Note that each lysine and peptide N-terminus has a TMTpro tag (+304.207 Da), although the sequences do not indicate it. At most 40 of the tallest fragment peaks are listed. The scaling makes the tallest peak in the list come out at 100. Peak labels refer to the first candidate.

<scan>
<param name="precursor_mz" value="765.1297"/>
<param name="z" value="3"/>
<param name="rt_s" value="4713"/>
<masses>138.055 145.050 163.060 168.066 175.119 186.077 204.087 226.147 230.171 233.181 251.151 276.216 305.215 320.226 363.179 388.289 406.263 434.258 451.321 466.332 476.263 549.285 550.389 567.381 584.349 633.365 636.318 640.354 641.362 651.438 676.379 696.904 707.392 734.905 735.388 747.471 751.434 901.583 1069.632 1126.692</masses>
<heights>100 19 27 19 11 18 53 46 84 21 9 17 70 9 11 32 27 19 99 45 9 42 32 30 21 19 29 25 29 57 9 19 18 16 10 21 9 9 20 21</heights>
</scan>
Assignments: {"451.321": "y1", "305.215": "intact tag", "651.438": "y3", "549.285": "b2", "550.389": "y2", "636.318": "b3", "406.263": "a1", "1126.692": "y8", "584.349": "b5^2", "434.258": "b1", "696.904": "b8^2", "707.392": "a4", "363.179": "int. PGAH", "735.388": "b4", "476.263": "int. PGAHL", "901.583": "y5"}
Suggested sequence: EDSVKPGAHLTVK (confident)
Molecular formula: C84[13C]21H176N20[15N]6O29; Precursor error: +2.2 ppm; Bond coverage: 9 of 12; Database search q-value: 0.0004; Stretches of unproven order: P6-A8, H9-L10

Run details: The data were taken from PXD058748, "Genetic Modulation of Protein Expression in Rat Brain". Origin (species): Rattus norvegicus. Experimental condition: material: whole brain. Protein cleavage by trypsin. The mass spectrometer used was Orbitrap Fusion, with HCD as the fragmentation method.